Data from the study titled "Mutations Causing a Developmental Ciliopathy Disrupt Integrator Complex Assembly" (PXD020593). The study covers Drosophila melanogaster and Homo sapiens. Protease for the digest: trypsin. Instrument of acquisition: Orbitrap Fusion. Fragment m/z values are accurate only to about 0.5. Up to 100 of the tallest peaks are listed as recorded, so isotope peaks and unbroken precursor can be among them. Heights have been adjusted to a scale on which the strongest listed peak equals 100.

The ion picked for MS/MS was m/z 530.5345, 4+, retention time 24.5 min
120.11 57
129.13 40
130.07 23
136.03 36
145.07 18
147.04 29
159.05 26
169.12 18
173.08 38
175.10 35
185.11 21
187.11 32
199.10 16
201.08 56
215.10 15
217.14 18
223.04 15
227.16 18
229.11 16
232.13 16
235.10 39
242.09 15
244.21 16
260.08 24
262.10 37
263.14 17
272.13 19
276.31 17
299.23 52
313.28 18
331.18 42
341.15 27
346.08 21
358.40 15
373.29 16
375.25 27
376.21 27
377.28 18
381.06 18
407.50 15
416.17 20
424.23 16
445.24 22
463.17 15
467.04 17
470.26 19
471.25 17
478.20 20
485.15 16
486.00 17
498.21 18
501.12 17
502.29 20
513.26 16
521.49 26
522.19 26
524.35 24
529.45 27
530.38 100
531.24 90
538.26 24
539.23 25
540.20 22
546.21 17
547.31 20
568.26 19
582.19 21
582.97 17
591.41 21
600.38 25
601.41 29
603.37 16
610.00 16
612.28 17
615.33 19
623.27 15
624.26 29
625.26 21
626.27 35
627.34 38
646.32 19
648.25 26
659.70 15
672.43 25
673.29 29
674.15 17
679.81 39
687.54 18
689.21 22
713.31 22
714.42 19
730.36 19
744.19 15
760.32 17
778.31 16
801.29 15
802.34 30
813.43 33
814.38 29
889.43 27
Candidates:
* YSHGPMAQSIPHPVFPLLK | firm
Formula: C100H151N25O24S
Monoisotopic mass: 2118.1085 Da
Intensity explained: 16%
Cleavages seen: 10 of 18
Stretches of unproven order: Y1-G4, P5-M6, S9-I10, P11-H12, P13-F15
Explained peaks: 120.11 (imm(F)), 136.03 (imm(Y)), 813.43 (y7), 147.04 (y1), 624.26 (y11^2+), 673.29 (b6), 524.35 (y9^2+), 260.08 (y2), 445.24 (b4), 470.26 (y4), 674.15 (b6 M+1), 373.29 (y3), 242.09 (y2-18), 223.04 (a2 or b4^2+), 407.50 (y7^2+), 744.19 (b7)